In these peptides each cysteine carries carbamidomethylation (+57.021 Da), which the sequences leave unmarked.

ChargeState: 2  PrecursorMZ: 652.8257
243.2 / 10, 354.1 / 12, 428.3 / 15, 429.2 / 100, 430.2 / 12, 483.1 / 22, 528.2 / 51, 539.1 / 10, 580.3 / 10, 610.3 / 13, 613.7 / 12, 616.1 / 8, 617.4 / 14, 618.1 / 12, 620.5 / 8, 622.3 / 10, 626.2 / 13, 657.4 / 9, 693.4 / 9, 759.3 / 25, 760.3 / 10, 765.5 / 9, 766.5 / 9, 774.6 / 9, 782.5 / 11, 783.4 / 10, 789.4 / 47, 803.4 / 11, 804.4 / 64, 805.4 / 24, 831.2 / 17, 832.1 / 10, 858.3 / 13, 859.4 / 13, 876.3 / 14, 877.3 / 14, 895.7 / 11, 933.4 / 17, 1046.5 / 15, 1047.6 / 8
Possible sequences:
* EELEFEVPFR(+10): 99%
Modified residues: a heavy SILAC label on R10 | Elemental formula: C54[13C]6H87N9[15N]4O19 | Theoretical neutral mass: 1303.6324 Da | Error: +3.4 ppm | Matched intensity: 56% | Protein match: FACT complex subunit SPT16 (SUPT16H, Q9Y5B9) | Protein positions: 793-802 | Taxon: Homo sapiens
Matched peaks: 354.1 b3-H2O, 429.2 y3, 430.2 y3+i, 483.1 b4-H2O, 528.2 y4, 657.4 y5, 759.3 b6-H2O, 760.3 b6-H2O+i, 804.4 y6, 805.4 y6+i, 858.3 b7-H2O, 876.3 b7, 933.4 y7, 1046.5 y8, 1047.6 y8+i

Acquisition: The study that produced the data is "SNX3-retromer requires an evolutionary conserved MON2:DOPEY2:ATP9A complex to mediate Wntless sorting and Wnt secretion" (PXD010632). The sample was sourced from Homo sapiens. Digested with trypsin. Instrument = LTQ Orbitrap Velos; fragmentation = CID. MS2 resolution: low (0.5 m/z tolerance).